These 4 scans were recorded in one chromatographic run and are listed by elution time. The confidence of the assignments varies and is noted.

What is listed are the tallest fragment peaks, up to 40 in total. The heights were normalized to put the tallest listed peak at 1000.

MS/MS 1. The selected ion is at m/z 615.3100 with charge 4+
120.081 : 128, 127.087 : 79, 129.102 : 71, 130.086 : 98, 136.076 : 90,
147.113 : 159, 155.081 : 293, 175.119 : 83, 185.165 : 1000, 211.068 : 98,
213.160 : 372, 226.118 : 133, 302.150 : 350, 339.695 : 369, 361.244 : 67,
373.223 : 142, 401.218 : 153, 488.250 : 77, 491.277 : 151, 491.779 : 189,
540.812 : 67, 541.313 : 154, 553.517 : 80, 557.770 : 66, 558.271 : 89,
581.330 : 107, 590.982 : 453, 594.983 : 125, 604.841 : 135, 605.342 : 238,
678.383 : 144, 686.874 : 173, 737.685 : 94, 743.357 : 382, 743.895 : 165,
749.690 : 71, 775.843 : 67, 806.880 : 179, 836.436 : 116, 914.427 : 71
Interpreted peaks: 147.113 y1, 361.244 y3, 581.330 y5, 678.383 y6, 339.695 y6²⁺, 213.160 b2, 129.102 y1-H2O, 130.086 y1-NH3, 806.880 y17-H2O²⁺, 914.427 y19-H2O²⁺, 185.165 a2, 302.150 int PGF, 401.218 int PGFV, 488.250 int PGFVS, 120.081 imm. F, 136.076 imm. Y
Best hit: VIPGFVSQGGC[+71.0371]PHGTGTGGPGYTIK (tentative)

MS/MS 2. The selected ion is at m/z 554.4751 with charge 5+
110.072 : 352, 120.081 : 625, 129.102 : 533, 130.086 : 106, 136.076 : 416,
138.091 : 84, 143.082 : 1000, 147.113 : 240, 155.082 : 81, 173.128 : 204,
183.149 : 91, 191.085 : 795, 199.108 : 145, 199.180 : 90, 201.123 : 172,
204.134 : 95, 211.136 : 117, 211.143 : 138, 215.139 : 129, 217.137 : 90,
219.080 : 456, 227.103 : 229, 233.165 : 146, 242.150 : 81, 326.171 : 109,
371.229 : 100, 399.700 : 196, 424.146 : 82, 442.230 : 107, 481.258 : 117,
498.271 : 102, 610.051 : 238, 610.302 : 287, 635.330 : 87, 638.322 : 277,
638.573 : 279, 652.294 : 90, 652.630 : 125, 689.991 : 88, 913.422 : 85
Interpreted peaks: 147.113 y1, 204.134 y2, 498.271 y4, 635.330 y5, 399.700 y6²⁺, 913.422 y7, 219.080 b2, 129.102 y1-H2O, 130.086 y1-NH3, 638.322 b12-NH3²⁺, 191.085 a2, 173.128 int TV-CO, 183.149 int LP-CO, 199.108 int PE-CO, 201.123 int TV, 211.143 int LP, 227.103 int PE, 326.171 int PEV, 110.072 imm. H, 120.081 imm. F, 136.076 imm. Y
Best hit: SMLPEVKPSSHVYAETVDYHFFGK (good)
Chemical formula: C128H186N30O37S | Monoisotopic mass: 2767.3316 Da | Explained intensity: 62% | Organism: Bacillus subtilis

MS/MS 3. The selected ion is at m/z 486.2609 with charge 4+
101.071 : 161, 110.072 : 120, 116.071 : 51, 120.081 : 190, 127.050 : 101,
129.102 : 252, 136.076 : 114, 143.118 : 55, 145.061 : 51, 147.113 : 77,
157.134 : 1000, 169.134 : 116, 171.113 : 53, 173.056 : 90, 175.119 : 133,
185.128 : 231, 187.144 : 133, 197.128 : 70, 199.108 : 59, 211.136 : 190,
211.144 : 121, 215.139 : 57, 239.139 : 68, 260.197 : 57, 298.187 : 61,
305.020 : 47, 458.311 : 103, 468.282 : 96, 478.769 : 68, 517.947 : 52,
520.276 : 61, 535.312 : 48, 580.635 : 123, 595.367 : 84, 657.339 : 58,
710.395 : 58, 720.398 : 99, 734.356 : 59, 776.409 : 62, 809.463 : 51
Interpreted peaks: 175.119 y1, 458.311 y4, 595.367 y5, 298.187 y5²⁺, 710.395 y6, 809.463 y7, 478.769 y8²⁺, 535.312 y9²⁺, 185.128 b2, 720.398 y12-H2O²⁺, 734.356 b13-NH3²⁺, 157.134 a2, 143.118 int IG-CO, 145.061 int GD-CO, 171.113 int IG, 173.056 int GD, 187.144 int LT-CO, 197.128 int LT-H2O, 215.139 int LT, 101.071 imm. Q, 110.072 imm. H, 120.081 imm. F
Best hit: AIGDQLTC[+71.0371]IFVDHGLLR (good)
Organism: Bacillus subtilis

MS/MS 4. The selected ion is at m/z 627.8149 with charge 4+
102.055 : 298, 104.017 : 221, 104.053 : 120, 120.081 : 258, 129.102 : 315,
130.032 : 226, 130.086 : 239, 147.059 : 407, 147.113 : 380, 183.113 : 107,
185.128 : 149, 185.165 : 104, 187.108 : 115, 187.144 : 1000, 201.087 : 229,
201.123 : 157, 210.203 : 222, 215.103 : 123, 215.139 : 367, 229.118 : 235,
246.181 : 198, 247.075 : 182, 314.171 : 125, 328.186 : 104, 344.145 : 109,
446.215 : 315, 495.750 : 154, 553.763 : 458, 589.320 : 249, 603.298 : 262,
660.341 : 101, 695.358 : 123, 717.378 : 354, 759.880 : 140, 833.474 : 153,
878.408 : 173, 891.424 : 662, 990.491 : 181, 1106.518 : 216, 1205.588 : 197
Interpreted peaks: 147.113 y1, 246.181 y2, 589.320 y5, 717.378 y6, 891.424 y7, 446.215 y7²⁺, 990.491 y8, 495.750 y8²⁺, 247.075 b2, 878.408 b7, 1106.518 b9, 553.763 b9²⁺, 1205.588 b10, 603.298 b10²⁺, 695.358 b12²⁺, 759.880 b13²⁺, 129.102 y1-H2O, 130.086 y1-NH3, 185.128 int LA, 187.108 int DV-CO, 201.087 int AE, 201.123 int EV-CO, 215.103 int DV, 229.118 int EV, 314.171 int LAE, 328.186 int VLD, 344.145 int DDI, 102.055 imm. E, 104.053 imm. M, 120.081 imm. F
Best hit: MDFKQEVLDVLAEVC[+71.0371]QDDIVK (good)
Organism: Bacillus subtilis

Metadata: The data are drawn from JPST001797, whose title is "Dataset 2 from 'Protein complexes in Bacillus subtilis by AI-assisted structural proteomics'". Sample species: Bacillus subtilis subsp. subtilis str. 168. Whole-cell crosslinking mass spectrometry maps protein-protein interactions in Bacillus subtilis. Cells were crosslinked in suspension with the cleavable crosslinker DSSO, lysed, and this dataset covers the cell debris (insoluble) proteome, digested, enriched and fractionated by strong cation exchange and peptide size exclusion chromatography. Interactions were used to validate AlphaFold-Multimer structural models. Sample details: strain: 168; material: cell debris (insoluble fraction); treatment: in-cell crosslinking with DSSO; fraction: SCX 5, SEC 8. Cleaved with trypsin. Which instrument? Q Exactive HF.